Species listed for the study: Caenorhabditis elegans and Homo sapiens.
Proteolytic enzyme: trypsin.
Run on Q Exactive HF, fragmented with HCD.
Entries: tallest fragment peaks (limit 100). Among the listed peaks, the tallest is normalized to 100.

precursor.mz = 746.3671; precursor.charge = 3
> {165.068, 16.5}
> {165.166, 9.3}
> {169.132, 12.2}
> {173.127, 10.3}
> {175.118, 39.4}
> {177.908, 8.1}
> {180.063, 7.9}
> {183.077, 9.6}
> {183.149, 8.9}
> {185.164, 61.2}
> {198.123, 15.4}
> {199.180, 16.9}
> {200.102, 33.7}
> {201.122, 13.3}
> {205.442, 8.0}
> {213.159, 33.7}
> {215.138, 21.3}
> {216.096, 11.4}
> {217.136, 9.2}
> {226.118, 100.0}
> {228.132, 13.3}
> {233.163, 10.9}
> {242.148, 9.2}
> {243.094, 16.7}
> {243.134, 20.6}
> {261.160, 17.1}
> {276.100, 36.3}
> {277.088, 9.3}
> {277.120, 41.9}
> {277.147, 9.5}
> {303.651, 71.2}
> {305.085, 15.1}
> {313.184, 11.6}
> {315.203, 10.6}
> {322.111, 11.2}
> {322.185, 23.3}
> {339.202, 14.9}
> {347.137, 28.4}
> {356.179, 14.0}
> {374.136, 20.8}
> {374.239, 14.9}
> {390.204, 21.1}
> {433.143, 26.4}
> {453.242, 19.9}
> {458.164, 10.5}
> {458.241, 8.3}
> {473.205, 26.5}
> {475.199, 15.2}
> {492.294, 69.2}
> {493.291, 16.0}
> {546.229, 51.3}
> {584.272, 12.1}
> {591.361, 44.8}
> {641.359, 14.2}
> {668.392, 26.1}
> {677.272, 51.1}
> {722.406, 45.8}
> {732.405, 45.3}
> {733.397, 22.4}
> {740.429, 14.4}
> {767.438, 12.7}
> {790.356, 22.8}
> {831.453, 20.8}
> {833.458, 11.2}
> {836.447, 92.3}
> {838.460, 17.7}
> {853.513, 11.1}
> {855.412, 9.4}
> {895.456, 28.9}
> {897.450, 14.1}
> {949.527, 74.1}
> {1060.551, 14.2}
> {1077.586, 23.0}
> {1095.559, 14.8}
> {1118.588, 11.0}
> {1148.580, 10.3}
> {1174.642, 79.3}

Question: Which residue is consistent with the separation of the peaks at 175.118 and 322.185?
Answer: With a residue mass of 147.068, phenylalanine (F) matches the gap of 147.067.

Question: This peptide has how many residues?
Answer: Residue count: 20.

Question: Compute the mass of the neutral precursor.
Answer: The value is 2236.079 Da, the product of (m/z − 1.00728) and 3.

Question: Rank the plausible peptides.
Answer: M(ox)QAQAMLEGSPQLNMVGLFR (almost certain)

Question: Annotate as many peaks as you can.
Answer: 175.118 is y1 | 276.100 is b2 | 322.185 is y2 | 339.202 is internal PQL | 347.137 is b3 | 453.242 is internal PQLN | 458.164 is b4-NH3 | 458.241 is internal LNMV | 475.199 is b4 | 492.294 is y4 | 546.229 is b5 | 591.361 is y5 | 677.272 is b6 | 722.406 is y6 | 790.356 is b7 | 836.447 is y7 | 949.527 is y8 | 1060.551 is y9-NH3 | 1077.586 is y9 | 1174.642 is y10

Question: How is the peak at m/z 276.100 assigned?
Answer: mz=276.100; ion=b2; description=the first 2 residues (MQ), charge 1+

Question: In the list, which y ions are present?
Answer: y1, y2, y4, y5, y6, y7, y8, y9 and y10.

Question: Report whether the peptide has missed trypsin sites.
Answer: Zero missed sites.

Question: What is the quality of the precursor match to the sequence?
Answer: The calculated value is m/z 746.3674, and the resulting error is -0.4 ppm.